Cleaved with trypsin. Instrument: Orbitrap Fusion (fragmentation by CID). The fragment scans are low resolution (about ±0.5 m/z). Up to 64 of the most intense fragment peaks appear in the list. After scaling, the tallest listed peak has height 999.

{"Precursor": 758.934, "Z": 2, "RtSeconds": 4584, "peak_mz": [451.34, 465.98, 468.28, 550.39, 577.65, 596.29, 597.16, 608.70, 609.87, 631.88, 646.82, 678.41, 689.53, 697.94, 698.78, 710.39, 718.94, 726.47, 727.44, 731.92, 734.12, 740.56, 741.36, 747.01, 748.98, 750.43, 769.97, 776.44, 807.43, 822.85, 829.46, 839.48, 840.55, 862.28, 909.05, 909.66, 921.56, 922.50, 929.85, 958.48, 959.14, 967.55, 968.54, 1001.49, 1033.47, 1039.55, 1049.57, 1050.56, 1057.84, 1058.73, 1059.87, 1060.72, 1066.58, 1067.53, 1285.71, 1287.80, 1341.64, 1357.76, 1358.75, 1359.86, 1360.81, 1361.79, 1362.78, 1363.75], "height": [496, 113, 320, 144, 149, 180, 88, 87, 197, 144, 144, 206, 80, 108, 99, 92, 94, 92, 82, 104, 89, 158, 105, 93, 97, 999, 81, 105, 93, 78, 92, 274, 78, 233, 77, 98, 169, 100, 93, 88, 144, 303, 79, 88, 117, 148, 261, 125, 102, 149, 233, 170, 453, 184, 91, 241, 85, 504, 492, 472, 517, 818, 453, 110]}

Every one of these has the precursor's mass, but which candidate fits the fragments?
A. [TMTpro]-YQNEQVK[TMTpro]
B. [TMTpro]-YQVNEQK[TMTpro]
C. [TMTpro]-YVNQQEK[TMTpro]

A fits best. Ion types: b and y; matched: 12 for A, 7 for B and 4 for C.

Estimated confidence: confident, 99%
Fragment annotation:
y1: 451.34
y2: 550.39
y3: 678.41
y4: 807.43
y5: 921.56
y6: 1049.57
b1: 468.28
b2: 596.29
b3: 710.39
b4: 839.48
b5: 967.55
b6: 1066.58
b2+i: 597.16
b4+i: 840.55
y5+i: 922.50
b5+i: 968.54
y6+i: 1050.56
b6+i: 1067.53